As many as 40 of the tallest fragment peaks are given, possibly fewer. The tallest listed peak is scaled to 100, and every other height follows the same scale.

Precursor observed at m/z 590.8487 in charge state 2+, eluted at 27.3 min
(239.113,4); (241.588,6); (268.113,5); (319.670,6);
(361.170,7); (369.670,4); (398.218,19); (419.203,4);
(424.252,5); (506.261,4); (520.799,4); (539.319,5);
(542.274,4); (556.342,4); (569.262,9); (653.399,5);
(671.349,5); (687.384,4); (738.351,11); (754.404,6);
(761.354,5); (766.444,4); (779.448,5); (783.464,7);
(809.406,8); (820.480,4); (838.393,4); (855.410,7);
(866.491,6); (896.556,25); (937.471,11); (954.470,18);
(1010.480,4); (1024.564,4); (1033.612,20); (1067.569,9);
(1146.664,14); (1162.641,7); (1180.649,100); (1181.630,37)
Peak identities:
556.342: y5
783.464: y7
896.556: y8
1033.612: y9
398.218: b3
866.491: b7
539.319: y5-NH3
766.444: y7-NH3
Sequence: FHLLNQIAPK (0.99)
Modifications: none; Monoisotopic mass: 1179.6764 Da; Error: +5.4 ppm; Share of listed intensity explained: 21%; Bonds covered: 5 of 9; Measured neutral mass: 1179.683 Da

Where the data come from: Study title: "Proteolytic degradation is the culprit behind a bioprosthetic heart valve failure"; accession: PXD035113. Source organism: Homo sapiens. The protease used was trypsin. Tandem mass spectra were obtained on maXis.